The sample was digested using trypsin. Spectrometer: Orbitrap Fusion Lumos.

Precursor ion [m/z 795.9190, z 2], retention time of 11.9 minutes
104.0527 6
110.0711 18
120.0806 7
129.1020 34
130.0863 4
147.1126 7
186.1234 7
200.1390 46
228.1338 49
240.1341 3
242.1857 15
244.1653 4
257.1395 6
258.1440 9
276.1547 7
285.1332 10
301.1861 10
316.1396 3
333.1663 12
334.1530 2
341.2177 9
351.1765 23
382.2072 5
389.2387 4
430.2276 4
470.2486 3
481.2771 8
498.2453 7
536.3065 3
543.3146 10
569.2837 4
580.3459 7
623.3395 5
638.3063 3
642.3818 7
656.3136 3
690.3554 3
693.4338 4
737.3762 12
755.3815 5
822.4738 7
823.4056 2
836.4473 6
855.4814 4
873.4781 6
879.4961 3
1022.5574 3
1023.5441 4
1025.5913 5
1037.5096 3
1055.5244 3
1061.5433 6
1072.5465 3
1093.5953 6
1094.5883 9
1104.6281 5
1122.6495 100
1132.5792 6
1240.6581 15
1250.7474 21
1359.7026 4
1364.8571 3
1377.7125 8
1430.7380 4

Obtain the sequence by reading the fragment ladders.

From precursor m/z 795.9190 and charge 2+, the neutral mass comes to 1589.823 Da.

The y series is read from the C-terminus and starts from water plus a proton (19.018):
y1 147.1126: +128.0948 = K
y2 276.1547: +129.0421 = E
y3 389.2387: +113.0840 = L/I
y4 536.3065: +147.0678 = F
y5 623.3395: +87.0330 = S
y6 737.3762: +114.0367 = N
y7 836.4473: +99.0711 = V
y9 1022.5574: +186.1101 = tentatively S + V, order unknown
y10 1093.5953: +71.0379 = A
y11 1240.6581: +147.0628 = F
y12 1377.7125: +137.0544 = H
Step from the last y ion to MH+: 213.12 = tentatively G + R, or N + V, order unknown

The b-ion series, read from the N-terminus, with a start of 1.007 (one proton):
b(n) 351.1765: +350.1692 = a gap, not read here
b(n) 498.2453: +147.0688 = F
b(n) 569.2837: +71.0384 = A
b(n) 656.3136: +87.0299 = S
b(n) 755.3815: +99.0679 = V
b(n) 1055.5244: +300.1429 = a gap, not read here

So far the sequence reads [213.12]HFASVVNSFLEK, with masses in place of the unread parts. Any L could be I.

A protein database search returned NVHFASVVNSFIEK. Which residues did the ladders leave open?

NV accounts for the 213.12 gap (calc. 213.111).
Whole peptide: calculated 1589.820 Da, measured 1589.823.

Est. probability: 0.99
Interpreted peaks:
- 129.1020: y_1-H2O+
- 351.1765: b_3+
- 110.0711: immonium H
- 1240.6581: y_11+
- 737.3762: y_6+
- 333.1663: b_3-H2O+
- 258.1440: y_2-H2O+
- 1377.7125: y_12+
- 276.1547: y_2+
- 120.0806: immonium F
- 147.1126: y_1+
- 186.1234: a_2+
- 498.2453: b_4+
- 1093.5953: y_10+
- 836.4473: y_7+
- 755.3815: b_7+
- 623.3395: y_5+
- 1359.7026: y_12-H2O+
- 389.2387: y_3+
- 130.0863: y_1-NH3+
- 569.2837: b_5+
- 470.2486: a_4+
- 536.3065: y_4+
- 1037.5096: b_10-H2O+
- 1022.5574: y_9+
- 656.3136: b_6+
- 638.3063: b_6-H2O+
- 1055.5244: b_10+
- 334.1530: b_3-NH3+